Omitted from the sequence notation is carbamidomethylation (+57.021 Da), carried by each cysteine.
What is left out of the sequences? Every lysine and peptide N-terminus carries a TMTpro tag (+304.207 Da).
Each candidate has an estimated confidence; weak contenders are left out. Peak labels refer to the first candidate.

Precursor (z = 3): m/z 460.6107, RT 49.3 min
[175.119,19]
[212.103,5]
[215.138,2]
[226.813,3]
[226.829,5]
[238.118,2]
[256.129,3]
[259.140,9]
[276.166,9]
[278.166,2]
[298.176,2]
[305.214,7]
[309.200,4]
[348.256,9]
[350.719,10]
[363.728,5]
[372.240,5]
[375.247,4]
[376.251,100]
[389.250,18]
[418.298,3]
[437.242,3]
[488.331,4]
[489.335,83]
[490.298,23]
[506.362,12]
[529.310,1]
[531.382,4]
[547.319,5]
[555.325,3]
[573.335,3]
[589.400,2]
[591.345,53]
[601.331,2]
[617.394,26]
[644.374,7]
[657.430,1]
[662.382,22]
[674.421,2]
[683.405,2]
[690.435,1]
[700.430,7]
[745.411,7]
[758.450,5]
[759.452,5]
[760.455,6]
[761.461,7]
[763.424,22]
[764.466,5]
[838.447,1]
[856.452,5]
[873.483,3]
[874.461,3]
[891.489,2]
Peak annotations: 175.119 y1 +R; 276.166 y2 +T; 389.250 y3 +I; 490.298 y4 +T; 591.345 y5 +T; 662.382 y6 +A; 763.424 y7 +T; 891.489 y8 +Q; 376.251 b1 +A; 489.335 b2 +I; 617.394 b3 +Q; 259.140 y2-17; 573.335 y5-18; 644.374 y6-18; 874.461 y8-17; 437.242 y8-18^2+; 700.430 b4-18; 348.256 a1; 589.400 a3; 215.138 int TI; 305.214 intact tag
Suggested sequence: AIQTATTITR
Estimated confidence: 0.99
Other contenders: none found
Mods: only the fixed ones
Molecular formula: C53[13C]7H107N15[15N]2O19
Explained intensity: 76%
Backbone bonds with an ion: 9 of 9
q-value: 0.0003
Organism: Bdellovibrio bacteriovorus

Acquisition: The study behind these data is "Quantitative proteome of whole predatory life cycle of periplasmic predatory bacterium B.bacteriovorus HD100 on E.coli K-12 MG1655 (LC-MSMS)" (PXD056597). Taxon: Bdellovibrio bacteriovorus HD100. Sample conditions: strain: HD100 and K-12 MG1655; material: cell pellet; genotype: wild type; medium: Ca/HEPES buffer. The proteins were cleaved with trypsin. The spectra were recorded on Orbitrap Fusion Lumos.